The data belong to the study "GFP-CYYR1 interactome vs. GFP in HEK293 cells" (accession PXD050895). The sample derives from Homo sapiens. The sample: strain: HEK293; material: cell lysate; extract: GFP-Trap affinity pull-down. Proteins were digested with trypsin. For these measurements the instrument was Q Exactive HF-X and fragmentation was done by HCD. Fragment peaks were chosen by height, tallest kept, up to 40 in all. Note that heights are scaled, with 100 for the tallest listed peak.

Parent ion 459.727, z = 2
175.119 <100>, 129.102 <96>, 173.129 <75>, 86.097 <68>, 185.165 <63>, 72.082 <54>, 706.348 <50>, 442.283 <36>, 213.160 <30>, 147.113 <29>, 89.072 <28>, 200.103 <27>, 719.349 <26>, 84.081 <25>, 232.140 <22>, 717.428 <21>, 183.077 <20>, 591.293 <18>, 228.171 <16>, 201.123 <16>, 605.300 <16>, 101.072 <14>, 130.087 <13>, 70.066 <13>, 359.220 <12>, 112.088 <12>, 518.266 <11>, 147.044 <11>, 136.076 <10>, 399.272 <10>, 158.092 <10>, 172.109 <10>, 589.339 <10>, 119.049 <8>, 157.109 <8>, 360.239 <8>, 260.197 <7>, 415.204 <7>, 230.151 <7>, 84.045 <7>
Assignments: 175.119 y1 | 591.293 y5 | 719.349 y6 | 200.103 b2 | 157.109 y1-H2O | 158.092 y1-NH3 | 415.204 y7-H2O 2+ | 183.077 b2-NH3 | 172.109 a2 | 72.082 V immonium | 84.045 E-H2O immonium | 101.072 Q immonium | 112.088 R-NH3 immonium
Assignment: AQQGEVMR
Estimated probability: 90%
Not ruled out: none found
Mods: none
Theoretical neutral mass: 917.4389 Da
Explained intensity: 31%
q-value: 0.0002
Order not shown by the fragments: A1-Q2, G4-M7